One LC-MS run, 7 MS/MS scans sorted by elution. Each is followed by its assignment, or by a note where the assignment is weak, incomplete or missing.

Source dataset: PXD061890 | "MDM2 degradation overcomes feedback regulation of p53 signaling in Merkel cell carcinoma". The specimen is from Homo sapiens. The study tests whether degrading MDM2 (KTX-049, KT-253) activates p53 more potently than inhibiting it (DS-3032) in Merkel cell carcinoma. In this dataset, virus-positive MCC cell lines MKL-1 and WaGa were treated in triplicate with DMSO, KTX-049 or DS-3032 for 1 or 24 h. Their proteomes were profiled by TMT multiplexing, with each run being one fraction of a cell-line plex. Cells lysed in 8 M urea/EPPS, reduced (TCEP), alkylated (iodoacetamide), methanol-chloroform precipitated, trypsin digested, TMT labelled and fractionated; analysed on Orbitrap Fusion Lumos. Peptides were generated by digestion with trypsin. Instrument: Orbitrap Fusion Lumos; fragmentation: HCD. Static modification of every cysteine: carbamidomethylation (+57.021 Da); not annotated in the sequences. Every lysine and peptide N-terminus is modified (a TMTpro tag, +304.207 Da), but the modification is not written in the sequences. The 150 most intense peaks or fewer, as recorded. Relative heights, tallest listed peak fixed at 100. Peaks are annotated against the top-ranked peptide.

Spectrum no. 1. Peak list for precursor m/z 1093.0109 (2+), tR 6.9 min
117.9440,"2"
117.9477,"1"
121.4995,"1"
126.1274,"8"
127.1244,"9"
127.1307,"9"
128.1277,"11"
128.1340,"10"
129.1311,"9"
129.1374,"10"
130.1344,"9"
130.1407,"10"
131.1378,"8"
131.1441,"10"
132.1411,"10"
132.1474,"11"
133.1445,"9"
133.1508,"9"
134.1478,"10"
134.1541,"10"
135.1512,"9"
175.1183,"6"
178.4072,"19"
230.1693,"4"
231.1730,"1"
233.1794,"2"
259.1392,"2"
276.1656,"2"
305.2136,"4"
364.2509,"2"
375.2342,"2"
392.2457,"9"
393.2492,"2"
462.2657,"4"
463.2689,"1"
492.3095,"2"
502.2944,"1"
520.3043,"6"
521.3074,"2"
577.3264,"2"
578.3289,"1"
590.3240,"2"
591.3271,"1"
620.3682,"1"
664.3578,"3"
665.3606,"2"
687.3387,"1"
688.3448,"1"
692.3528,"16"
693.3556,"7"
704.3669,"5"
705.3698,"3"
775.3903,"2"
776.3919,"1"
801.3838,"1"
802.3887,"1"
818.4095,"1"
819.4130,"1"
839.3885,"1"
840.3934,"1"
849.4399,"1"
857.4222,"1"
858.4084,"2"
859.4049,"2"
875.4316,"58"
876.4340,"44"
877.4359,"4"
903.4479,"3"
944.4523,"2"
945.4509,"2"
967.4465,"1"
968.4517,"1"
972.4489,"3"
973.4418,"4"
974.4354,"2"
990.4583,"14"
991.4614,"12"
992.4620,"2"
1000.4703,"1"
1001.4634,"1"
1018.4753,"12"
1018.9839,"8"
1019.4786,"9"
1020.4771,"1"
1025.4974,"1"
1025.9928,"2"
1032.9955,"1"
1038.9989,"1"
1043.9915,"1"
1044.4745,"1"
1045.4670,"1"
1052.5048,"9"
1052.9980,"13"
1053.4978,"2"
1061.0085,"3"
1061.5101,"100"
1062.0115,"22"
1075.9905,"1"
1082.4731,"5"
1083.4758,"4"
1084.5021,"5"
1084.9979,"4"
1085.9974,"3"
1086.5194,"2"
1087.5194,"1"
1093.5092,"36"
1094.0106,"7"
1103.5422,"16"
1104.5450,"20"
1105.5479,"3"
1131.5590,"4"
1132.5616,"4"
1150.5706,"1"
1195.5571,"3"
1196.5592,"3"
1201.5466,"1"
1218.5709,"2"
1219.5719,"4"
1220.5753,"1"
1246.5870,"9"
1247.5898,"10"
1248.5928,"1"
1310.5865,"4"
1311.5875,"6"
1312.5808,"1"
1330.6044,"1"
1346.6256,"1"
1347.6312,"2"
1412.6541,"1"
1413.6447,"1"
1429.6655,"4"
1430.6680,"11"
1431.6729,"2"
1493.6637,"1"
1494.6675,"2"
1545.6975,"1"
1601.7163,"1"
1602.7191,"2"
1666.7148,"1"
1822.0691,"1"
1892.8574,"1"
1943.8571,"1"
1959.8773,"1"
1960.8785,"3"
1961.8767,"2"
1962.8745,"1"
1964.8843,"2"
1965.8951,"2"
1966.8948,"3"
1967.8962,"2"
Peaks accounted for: y1 +R (175.1183); y2 +T (276.1656); y3 +V (375.2342); y4 +S (462.2657); y5 +Q (590.3240); y6 +N (704.3669); y7 +N (818.4095); y8 +G (875.4316); y9 +N(deam) (990.4583); y10 +L (1103.5422); y11 +D (1218.5709); y12 +Q (1346.6256); y13 +M(ox) (1493.6637); b1 +S (392.2457); b2 +Q (520.3043); b3 +G (577.3264); b4 +D (692.3528); b5 +M(ox) (839.3885); b6 +Q (967.4465); b7 +D (1082.4731); b8 +L (1195.5571); b9 +N(deam) (1310.5865); y2-17 (259.1392); y6-17 (687.3387); y7-17 (801.3838); y8-18 (857.4222); y8-17 (858.4084); y9-18 (972.4489); y10-17 (1086.5194); y11-17 (1201.5466); y13-64 (1429.6655); y15-64 (1601.7163); b2-18 (502.2944); b5-64 (775.3903); b6-64 (903.4479); b7-64 (1018.4753); b8-64 (1131.5590); b9-64 (1246.5870); a1 (364.2509); a2 (492.3095); a4 (664.3578); precursor-64^2 (1061.0085); precursor-17^2 (1084.5021); tag ion (305.2136); tag reporter (126.1274); tag reporter (127.1244); tag reporter (127.1307); tag reporter (128.1277); tag reporter (128.1340); tag reporter (129.1311); tag reporter (129.1374); tag reporter (130.1344); tag reporter (130.1407); tag reporter (131.1378); tag reporter (131.1441); tag reporter (132.1411); tag reporter (132.1474); tag reporter (133.1445); tag reporter (133.1508); tag reporter (134.1478); tag reporter (134.1541); tag reporter (135.1512); b1 iso1 (393.2492); y4 iso1 (463.2689); b2 iso1 (521.3074); b3 iso1 (578.3289); y5 iso1 (591.3271); a4 iso1 (665.3606); b4 iso1 (693.3556); y6 iso1 (705.3698); b5-64 iso1 (776.3919); y7 iso1 (819.4130); b5 iso1 (840.3934); y8-17 iso1 (859.4049); y8 iso1 (876.4340); y8 iso2 (877.4359); b6 iso1 (968.4517); y9 iso1 (991.4614); y9 iso2 (992.4620); b7-64 iso1 (1019.4786); b7-64 iso2 (1020.4771); b7 iso1 (1083.4758); precursor-17^2 iso1 (1084.9979); y10-17 iso1 (1087.5194); y10 iso1 (1104.5450); y10 iso2 (1105.5479); b8-64 iso1 (1132.5616); b8 iso1 (1196.5592); b9-64 iso1 (1247.5898); b9-64 iso2 (1248.5928); b9 iso1 (1311.5875); b9 iso2 (1312.5808); y12 iso1 (1347.6312); y15-64 iso1 (1602.7191)
Match: SQGDM(ox)QDLN(deam)GNNQSVTR (99%)

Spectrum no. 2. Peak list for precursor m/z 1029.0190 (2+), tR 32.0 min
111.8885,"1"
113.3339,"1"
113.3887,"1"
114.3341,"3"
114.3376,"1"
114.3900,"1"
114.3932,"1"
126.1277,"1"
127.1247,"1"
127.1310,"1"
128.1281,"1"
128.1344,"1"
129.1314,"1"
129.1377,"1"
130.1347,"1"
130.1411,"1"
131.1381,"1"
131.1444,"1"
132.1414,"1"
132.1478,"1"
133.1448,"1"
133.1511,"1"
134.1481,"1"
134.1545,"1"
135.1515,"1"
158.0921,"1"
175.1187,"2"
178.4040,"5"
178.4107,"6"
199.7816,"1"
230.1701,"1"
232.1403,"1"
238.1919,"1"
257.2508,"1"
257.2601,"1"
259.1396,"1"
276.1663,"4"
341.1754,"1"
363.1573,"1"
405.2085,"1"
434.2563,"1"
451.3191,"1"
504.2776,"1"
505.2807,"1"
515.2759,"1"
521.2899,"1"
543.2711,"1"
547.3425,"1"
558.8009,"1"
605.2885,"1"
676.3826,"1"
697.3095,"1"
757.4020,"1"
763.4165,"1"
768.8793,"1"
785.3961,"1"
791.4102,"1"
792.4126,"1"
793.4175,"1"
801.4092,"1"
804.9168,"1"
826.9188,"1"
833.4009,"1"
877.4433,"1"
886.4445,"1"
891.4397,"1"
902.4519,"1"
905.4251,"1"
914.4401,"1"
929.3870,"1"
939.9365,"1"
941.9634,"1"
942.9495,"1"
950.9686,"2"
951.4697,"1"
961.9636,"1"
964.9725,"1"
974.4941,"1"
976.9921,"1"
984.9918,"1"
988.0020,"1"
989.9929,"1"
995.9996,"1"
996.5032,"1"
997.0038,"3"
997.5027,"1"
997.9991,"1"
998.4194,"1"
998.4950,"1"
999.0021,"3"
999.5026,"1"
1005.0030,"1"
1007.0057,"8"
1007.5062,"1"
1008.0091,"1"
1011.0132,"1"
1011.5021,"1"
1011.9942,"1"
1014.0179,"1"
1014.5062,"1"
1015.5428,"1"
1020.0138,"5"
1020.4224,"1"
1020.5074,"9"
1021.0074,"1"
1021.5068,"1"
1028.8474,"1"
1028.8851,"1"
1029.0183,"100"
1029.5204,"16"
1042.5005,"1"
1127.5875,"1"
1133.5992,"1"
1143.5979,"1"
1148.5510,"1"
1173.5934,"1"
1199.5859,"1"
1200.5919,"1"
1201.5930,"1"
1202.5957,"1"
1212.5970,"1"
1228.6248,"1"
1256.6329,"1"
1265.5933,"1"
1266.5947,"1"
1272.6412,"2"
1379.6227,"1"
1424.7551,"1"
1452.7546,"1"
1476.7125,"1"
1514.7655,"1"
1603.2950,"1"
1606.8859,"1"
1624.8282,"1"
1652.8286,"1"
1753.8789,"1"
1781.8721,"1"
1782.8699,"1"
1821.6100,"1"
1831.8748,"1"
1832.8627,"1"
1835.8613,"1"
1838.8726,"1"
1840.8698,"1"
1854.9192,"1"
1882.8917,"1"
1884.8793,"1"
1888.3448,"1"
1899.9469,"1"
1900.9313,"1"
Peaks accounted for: y1 +R (175.1187); y2 +T (276.1663); y3 +E (405.2085); y5 +AE (605.2885); y7 +PV (801.4092); y8 +T (902.4519); y9 +L (1015.5428); y10 +Q (1143.5979); y11 +E (1272.6412); y13 +LE (1514.7655); y14^2 +E(na) (833.4009); b2 +SE(na) (543.2711); b4 +LE (785.3961); b5 +E (914.4401); b6 +Q (1042.5005); b8 +LT (1256.6329); b10 +PV (1452.7546); b12 +AE (1652.8286); b13 +E (1781.8721); y1-17 (158.0921); y2-17 (259.1396); a2 (515.2759); a4 (757.4020); a5 (886.4445); a6 (1014.5062); a10 (1424.7551); a12 (1624.8282); a13 (1753.8789); precursor-18^2 (1020.0138); precursor-17^2 (1020.5074); precursor^2 (1029.0183); tag reporter (126.1277); tag reporter (127.1247); tag reporter (127.1310); tag reporter (128.1281); tag reporter (128.1344); tag reporter (129.1314); tag reporter (129.1377); tag reporter (130.1347); tag reporter (130.1411); tag reporter (131.1381); tag reporter (131.1444); tag reporter (132.1414); tag reporter (132.1478); tag reporter (133.1448); tag reporter (133.1511); tag reporter (134.1481); tag reporter (134.1545); tag reporter (135.1515); precursor-17^2 iso1 (1021.0074); precursor-17^2 iso2 (1021.5068); precursor^2 iso1 (1029.5204); b13 iso1 (1782.8699)
Match: SELEEQLTPVAEETR with a sodium ion in place of a proton (+21.982 Da) (unlocalised) (90%)

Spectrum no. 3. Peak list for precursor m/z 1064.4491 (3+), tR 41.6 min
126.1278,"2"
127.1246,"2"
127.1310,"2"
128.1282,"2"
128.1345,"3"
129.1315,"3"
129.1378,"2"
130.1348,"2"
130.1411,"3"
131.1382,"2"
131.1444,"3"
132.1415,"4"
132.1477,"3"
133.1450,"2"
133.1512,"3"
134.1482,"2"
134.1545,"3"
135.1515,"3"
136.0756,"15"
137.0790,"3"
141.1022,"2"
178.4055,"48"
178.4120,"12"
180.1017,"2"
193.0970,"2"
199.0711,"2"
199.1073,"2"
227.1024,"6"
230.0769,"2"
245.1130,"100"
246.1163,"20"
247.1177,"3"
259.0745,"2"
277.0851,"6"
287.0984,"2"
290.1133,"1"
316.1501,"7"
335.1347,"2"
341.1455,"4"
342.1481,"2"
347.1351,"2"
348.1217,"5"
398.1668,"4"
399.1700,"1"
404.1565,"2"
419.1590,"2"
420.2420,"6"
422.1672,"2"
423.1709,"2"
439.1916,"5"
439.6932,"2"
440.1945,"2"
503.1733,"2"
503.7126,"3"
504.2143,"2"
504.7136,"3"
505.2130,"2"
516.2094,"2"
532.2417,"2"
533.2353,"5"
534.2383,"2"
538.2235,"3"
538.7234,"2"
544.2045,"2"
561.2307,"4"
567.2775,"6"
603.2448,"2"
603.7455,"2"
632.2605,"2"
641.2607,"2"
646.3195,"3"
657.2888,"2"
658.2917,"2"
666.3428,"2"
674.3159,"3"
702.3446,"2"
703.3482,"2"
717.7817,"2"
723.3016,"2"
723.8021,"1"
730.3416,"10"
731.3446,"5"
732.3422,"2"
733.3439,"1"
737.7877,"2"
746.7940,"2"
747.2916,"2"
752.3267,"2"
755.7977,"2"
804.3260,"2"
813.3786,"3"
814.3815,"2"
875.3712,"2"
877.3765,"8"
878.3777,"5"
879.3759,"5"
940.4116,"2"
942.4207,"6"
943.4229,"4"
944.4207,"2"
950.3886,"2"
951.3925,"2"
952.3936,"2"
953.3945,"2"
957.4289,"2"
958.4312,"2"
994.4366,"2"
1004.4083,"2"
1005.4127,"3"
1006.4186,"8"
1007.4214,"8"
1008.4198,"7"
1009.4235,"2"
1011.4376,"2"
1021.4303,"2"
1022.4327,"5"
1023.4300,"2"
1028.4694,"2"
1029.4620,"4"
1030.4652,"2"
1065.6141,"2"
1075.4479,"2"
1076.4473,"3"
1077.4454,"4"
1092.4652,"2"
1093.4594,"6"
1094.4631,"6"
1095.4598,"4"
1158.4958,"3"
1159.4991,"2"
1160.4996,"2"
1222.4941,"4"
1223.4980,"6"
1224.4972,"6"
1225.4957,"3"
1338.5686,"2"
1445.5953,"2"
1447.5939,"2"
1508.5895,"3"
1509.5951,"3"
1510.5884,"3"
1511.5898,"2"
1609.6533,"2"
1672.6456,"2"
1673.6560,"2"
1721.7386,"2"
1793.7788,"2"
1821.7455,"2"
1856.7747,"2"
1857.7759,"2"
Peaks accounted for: y2 +PE (245.1130); y3 +A (316.1501); b1 +D (420.2420); b4 +MYM(diox) (877.3765); b5 +E (1006.4186); b6 +S (1093.4594); b7 +E (1222.4941); b11 (1508.5895); y2-18 (227.1024); y10-18 (1092.4652); b6-18 (1075.4479); internal GGD (230.0769); internal GGDG (287.0984); internal NGY (335.1347); internal PEN (341.1455); internal M(ox)EA (348.1217); internal PENG (398.1668); internal M(ox)EAA (419.1590); internal PENGY (561.2307); internal PENGYL (674.3159); Imm-Y (136.0756); tag reporter (126.1278); tag reporter (127.1246); tag reporter (127.1310); tag reporter (128.1282); tag reporter (128.1345); tag reporter (129.1315); tag reporter (129.1378); tag reporter (130.1348); tag reporter (130.1411); tag reporter (131.1382); tag reporter (131.1444); tag reporter (132.1415); tag reporter (132.1477); tag reporter (133.1450); tag reporter (133.1512); tag reporter (134.1482); tag reporter (134.1545); tag reporter (135.1515); Imm-Y iso1 (137.0790); y2 iso1 (246.1163); y2 iso2 (247.1177); internal PEN iso1 (342.1481); internal PENG iso1 (399.1700); b4 iso1 (878.3777); b4 iso2 (879.3759); b5 iso1 (1007.4214); b5 iso2 (1008.4198); b5 iso3 (1009.4235); b6-18 iso1 (1076.4473); b6-18 iso2 (1077.4454); b6 iso1 (1094.4631); b6 iso2 (1095.4598); b7 iso1 (1223.4980); b7 iso2 (1224.4972); b7 iso3 (1225.4957); b11 iso1 (1509.5951); b11 iso2 (1510.5884); b11 iso3 (1511.5898)
Match: DMYM(diox)ESEGGDGYLAPENGYLM(ox)EAAPE (20%); DM(diox)YMESEGGDGYLAPENGYLM(ox)EAAPE (15%)
The doubt is over which residue is modified.

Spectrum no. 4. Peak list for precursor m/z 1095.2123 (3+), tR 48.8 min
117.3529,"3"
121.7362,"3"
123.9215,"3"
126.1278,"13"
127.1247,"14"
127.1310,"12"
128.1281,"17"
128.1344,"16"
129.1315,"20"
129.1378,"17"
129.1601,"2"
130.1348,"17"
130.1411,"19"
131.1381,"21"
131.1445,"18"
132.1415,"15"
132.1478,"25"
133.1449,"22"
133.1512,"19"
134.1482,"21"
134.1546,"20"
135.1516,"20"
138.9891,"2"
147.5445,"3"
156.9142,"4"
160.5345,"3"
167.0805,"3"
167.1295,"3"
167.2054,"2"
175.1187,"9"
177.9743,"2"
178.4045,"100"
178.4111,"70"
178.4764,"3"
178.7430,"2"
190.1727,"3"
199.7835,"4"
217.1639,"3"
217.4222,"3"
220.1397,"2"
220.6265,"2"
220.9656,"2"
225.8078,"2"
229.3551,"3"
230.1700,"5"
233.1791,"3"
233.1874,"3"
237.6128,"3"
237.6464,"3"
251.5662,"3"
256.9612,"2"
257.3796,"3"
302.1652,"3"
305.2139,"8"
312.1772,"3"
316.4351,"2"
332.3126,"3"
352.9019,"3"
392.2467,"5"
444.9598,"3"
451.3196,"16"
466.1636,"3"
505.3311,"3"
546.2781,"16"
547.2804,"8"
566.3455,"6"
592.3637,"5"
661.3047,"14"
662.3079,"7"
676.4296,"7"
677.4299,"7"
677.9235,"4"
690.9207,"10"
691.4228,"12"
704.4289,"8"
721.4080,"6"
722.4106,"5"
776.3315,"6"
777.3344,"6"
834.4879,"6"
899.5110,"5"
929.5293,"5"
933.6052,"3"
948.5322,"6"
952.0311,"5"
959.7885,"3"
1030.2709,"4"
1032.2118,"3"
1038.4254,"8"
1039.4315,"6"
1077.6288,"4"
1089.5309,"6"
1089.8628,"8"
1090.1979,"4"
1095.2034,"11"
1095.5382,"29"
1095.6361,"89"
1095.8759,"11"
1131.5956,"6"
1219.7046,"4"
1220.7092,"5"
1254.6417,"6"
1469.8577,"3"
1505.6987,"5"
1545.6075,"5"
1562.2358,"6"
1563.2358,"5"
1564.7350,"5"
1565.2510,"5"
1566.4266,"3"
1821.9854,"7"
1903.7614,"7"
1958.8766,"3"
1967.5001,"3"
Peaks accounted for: y1 +R (175.1187); y2 +H (312.1772); y4 +FS (546.2781); y5 +D (661.3047); y6 +D (776.3315); y8 +FD (1038.4254); y15 (1903.7614); b1 +S (392.2467); b2 +L (505.3311); b3 +S (592.3637); b4 +E (721.4080); b5 +I (834.4879); b6 +N (948.5322); b7^2 +K (690.9207); b16^2 (1254.6417); precursor-17^3 (1089.5309); precursor^3 (1095.2034); tag ion (305.2139); tag reporter (126.1278); tag reporter (127.1247); tag reporter (127.1310); tag reporter (128.1281); tag reporter (128.1344); tag reporter (129.1315); tag reporter (129.1378); tag reporter (130.1348); tag reporter (130.1411); tag reporter (131.1381); tag reporter (131.1445); tag reporter (132.1415); tag reporter (132.1478); tag reporter (133.1449); tag reporter (133.1512); tag reporter (134.1482); tag reporter (134.1546); tag reporter (135.1516); y4 iso1 (547.2804); y5 iso1 (662.3079); b7^2 iso1 (691.4228); b4 iso1 (722.4106); y8 iso1 (1039.4315); precursor-17^3 iso1 (1089.8628); precursor-17^3 iso2 (1090.1979); precursor^3 iso1 (1095.5382); precursor^3 iso2 (1095.8759)
Match: SLSEINKPNFYNN(deam)DFDDDFSHR (30%); SLSEINKPNFYN(deam)NDFDDDFSHR (25%); SLSEINKPNFYNNDFDDDFSHR with an M+1 precursor (20%); SLSEINKPN(deam)FYNNDFDDDFSHR (15%)
Either deamidation, or the instrument picked a heavier isotope.

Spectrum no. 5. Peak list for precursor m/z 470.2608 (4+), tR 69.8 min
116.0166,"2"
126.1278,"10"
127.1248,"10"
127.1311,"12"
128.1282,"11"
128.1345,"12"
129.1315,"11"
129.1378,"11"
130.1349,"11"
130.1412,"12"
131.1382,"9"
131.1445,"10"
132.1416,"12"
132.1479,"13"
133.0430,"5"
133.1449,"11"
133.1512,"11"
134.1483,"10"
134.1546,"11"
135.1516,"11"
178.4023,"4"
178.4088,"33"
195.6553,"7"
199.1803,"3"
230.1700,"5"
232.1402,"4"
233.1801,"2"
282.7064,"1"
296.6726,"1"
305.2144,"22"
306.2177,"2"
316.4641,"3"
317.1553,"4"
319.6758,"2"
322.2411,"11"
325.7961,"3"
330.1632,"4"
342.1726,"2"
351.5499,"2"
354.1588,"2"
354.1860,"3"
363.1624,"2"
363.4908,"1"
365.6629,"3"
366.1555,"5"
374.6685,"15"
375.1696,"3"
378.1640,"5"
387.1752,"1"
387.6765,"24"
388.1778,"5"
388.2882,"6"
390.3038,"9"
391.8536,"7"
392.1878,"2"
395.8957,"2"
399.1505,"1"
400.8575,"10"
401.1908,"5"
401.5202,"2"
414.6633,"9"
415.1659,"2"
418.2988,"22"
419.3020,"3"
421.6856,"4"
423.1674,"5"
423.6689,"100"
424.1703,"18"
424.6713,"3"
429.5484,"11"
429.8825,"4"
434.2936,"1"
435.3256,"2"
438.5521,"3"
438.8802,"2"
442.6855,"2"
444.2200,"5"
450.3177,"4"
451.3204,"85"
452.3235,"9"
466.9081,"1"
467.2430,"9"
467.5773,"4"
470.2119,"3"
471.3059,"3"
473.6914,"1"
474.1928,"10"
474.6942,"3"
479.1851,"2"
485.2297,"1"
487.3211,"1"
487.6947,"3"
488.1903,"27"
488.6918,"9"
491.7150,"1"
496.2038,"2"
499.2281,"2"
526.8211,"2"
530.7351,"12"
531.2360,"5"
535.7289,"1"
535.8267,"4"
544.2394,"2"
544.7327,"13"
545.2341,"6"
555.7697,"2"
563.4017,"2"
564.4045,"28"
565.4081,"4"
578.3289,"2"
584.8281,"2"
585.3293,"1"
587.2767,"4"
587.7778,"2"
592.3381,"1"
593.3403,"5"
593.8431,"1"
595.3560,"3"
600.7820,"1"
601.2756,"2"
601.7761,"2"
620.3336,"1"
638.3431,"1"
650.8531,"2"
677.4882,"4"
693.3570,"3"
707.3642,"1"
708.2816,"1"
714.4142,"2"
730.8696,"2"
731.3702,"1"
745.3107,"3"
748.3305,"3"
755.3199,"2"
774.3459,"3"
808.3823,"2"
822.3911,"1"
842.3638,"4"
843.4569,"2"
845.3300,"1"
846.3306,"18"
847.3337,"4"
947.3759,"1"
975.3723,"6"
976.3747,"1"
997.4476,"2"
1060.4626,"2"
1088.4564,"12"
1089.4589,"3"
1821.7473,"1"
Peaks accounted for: nothing assigned
Match: no confident match

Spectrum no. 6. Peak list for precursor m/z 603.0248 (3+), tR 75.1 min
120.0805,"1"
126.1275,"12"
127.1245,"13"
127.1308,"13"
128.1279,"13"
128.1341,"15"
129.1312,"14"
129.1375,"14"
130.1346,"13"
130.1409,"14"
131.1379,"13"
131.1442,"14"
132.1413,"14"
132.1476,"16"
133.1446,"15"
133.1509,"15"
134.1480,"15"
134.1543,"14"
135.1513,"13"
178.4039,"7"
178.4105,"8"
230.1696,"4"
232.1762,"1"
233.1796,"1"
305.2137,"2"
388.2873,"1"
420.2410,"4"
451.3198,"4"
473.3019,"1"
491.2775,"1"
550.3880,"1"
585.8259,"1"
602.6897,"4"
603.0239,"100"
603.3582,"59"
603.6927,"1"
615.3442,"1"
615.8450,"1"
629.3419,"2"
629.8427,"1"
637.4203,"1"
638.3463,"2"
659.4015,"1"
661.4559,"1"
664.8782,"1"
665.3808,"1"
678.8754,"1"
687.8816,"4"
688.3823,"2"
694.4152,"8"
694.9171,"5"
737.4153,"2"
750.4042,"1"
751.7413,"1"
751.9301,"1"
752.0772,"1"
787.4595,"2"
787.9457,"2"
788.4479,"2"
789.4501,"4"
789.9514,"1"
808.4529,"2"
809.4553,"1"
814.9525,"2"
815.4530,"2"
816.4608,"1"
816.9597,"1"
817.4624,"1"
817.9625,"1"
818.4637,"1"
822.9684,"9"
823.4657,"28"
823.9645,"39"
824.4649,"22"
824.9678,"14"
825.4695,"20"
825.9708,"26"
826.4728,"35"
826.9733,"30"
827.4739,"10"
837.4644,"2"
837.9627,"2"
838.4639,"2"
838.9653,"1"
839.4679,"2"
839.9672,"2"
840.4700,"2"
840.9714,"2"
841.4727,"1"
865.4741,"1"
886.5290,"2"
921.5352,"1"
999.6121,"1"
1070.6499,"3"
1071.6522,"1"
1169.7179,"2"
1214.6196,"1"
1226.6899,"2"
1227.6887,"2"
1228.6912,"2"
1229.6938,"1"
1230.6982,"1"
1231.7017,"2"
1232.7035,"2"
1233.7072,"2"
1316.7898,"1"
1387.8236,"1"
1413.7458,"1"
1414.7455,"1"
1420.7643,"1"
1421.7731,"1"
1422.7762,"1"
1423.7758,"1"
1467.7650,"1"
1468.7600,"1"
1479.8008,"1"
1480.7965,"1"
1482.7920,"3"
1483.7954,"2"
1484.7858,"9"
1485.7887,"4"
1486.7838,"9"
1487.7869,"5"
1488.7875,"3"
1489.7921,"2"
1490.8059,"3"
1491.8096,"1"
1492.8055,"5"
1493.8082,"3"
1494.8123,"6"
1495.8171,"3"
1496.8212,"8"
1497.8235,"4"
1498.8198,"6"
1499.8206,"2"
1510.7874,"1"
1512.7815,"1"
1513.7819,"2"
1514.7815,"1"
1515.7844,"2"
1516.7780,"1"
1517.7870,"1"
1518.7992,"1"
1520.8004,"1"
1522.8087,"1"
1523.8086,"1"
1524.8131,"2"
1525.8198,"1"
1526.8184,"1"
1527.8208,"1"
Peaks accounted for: nothing assigned
Match: no reliable match

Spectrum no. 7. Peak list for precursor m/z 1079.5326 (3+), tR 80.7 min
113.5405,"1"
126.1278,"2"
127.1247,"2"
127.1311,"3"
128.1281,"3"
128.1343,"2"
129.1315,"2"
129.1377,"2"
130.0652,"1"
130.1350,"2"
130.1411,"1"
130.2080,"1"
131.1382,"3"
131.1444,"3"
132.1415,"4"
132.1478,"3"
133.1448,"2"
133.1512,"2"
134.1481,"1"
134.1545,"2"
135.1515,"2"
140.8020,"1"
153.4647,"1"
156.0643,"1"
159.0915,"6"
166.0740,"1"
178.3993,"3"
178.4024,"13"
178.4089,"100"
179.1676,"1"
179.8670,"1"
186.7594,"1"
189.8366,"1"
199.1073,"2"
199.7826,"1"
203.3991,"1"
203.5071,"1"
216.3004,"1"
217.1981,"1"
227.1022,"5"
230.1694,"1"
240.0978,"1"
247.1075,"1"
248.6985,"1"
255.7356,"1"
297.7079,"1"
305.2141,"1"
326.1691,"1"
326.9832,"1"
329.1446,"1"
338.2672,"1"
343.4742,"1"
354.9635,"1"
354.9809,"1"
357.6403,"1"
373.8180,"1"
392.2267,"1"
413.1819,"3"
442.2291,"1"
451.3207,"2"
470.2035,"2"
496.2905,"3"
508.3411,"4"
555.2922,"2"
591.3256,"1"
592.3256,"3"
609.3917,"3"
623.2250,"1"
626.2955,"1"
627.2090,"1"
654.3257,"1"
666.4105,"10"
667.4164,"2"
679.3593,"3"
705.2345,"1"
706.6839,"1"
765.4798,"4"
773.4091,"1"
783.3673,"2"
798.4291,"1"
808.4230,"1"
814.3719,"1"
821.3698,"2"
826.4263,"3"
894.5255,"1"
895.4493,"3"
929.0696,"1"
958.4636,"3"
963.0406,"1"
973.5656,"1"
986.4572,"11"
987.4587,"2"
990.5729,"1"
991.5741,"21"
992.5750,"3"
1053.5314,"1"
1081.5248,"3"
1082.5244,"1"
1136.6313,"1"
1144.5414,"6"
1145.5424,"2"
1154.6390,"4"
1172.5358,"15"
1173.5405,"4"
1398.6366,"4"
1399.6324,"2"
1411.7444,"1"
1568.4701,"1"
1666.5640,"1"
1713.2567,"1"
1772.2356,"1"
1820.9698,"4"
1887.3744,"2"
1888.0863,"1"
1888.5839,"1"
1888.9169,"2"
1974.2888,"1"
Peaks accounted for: y1 +K (451.3207); y2 +G (508.3411); y3 +T (609.3917); y4 +G (666.4105); y5 +V (765.4798); y6 +E (894.5255); y7 +P (991.5741); y7^2 (496.2905); y8 +Y (1154.6390); y10 +EQ (1411.7444); y12^2 +LA (798.4291); b3 +SAE (592.3256); b4 +S (679.3593); b5 +F (826.4263); b6 +C (986.4572); b7 +W (1172.5358); b9 +PE (1398.6366); y7-18 (973.5656); y8-18 (1136.6313); b5-18 (808.4230); a6 (958.4636); a7 (1144.5414); internal PEV (326.1691); internal AEQ (329.1446); internal WPE (413.1819); internal LAEQ (442.2291); internal PEWG (470.2035); internal PEWGLA (654.3257); Imm-W (159.0915); tag ion (305.2141); tag reporter (126.1278); tag reporter (127.1247); tag reporter (127.1311); tag reporter (128.1281); tag reporter (128.1343); tag reporter (129.1315); tag reporter (129.1377); tag reporter (130.1350); tag reporter (130.1411); tag reporter (131.1382); tag reporter (131.1444); tag reporter (132.1415); tag reporter (132.1478); tag reporter (133.1448); tag reporter (133.1512); tag reporter (134.1481); tag reporter (134.1545); tag reporter (135.1515); y4 iso1 (667.4164); b6 iso1 (987.4587); y7 iso1 (992.5750); a7 iso1 (1145.5424); b7 iso1 (1173.5405); b9 iso1 (1399.6324)
Match: SAESFCWPEWGLAEQYPEVGTGK (99%)
Peptide ends: one end was not made by the enzyme